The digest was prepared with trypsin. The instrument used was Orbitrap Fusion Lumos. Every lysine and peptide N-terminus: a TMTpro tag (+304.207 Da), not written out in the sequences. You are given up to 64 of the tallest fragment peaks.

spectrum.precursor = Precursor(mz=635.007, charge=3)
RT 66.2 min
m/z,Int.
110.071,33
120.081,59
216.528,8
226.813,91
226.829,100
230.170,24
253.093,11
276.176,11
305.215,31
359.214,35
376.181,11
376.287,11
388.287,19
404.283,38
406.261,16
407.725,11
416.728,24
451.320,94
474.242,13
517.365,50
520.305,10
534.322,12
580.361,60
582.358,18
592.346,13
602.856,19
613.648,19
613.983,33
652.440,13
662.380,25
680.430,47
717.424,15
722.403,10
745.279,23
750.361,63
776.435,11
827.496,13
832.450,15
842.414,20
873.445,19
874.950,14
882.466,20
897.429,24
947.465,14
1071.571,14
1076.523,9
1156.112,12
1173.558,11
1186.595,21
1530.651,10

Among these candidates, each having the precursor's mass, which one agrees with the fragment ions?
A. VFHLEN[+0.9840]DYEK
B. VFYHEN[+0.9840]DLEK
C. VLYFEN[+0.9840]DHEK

Which one? C, VLYFEN[+0.9840]DHEK.

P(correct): 99%
Interpreted peaks: 110.071 is H immonium, 120.081 is F immonium, 253.093 is int(DH), 305.215 is whole tag, 359.214 is y3++, 376.287 is a1+, 404.283 is b1+, 407.725 is y4-H2O++, 416.728 is y4++, 451.320 is y1+, 474.242 is y5++, 517.365 is b2+, 580.361 is y2+, 652.440 is a3+, 680.430 is b3+, 717.424 is y3+, 750.361 is y9++, 827.496 is b4+, 832.450 is y4+, 947.465 is y5+, 1071.571 is b6+, 1076.523 is y6+, 1186.595 is b7+